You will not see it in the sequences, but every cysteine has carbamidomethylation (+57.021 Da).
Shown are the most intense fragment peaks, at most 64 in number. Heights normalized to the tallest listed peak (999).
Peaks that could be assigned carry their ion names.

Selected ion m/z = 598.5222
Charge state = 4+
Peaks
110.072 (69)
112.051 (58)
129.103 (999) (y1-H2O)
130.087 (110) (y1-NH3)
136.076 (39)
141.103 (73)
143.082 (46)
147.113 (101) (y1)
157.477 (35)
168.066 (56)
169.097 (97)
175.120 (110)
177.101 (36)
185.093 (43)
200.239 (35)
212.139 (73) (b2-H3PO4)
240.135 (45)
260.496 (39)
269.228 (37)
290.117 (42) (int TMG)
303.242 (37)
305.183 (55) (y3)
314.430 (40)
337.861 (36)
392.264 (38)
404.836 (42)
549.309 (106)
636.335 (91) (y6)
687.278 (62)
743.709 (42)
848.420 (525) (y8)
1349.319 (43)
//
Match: KT(+79.97)SMDEKPAM(+15.99)EAKPDVTMGTK (very low, 35%); or KTS(+79.97)M(+15.99)DEKPAMEAKPDVTMGTK (very low, 30%); or KT(+79.97)SM(+15.99)DEKPAMEAKPDVTMGTK (very low, 25%)
Localization is not certain.
Taxon: Exaiptasia diaphana; Observed mass: 2390.060 Da

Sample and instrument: The sample is from Exaiptasia diaphana. Sample conditions: material: whole anemones; extract: TiO2 phosphopeptide enrichment after high pH fractionation. Digested with trypsin. Processing: isotope clusters collapsed and converted to charge 1; other peaks left as measured.